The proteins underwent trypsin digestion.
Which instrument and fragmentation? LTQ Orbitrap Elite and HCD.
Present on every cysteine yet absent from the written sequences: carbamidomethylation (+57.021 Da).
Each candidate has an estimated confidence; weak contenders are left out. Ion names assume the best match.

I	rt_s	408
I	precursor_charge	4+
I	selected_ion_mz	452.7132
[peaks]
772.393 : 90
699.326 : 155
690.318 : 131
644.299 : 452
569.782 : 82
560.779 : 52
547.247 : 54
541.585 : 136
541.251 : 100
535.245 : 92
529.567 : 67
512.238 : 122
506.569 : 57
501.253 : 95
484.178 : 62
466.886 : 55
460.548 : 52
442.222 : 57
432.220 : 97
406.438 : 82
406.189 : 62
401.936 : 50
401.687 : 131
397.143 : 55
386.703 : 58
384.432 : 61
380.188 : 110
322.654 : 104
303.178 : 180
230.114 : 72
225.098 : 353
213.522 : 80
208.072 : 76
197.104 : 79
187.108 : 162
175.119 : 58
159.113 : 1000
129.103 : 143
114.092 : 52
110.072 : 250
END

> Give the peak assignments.
175.119 y1 +R, 303.178 y2 +Q, 432.220 y3 +E, 547.247 y4 +D, 644.299 y5 +P, 322.654 y5^2, 772.393 y6 +K, 386.703 y6^2, 501.253 y8^2 +TQ, 569.782 y9^2 +H, 380.188 y9^3, 699.326 y12^2 +GSN[+0.9840], 512.238 y13^3 +H, 384.432 y13^4, 541.251 y14^3 +S, 406.189 y14^4, 187.108 b2 +SV, 442.222 y7-17^2, 560.779 y9-18^2, 690.318 y12-18^2, 159.113 a2, 197.104 internal SH-28, 225.098 internal SH, 230.114 internal TQ, 397.143 internal HGSN[+0.9840], 110.072 imm. H, 406.438 y14^4 M+1, 541.585 y14^3 M+1

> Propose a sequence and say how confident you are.
#1 SVSHGSN[+0.9840]HTQKPDEQR, 0.95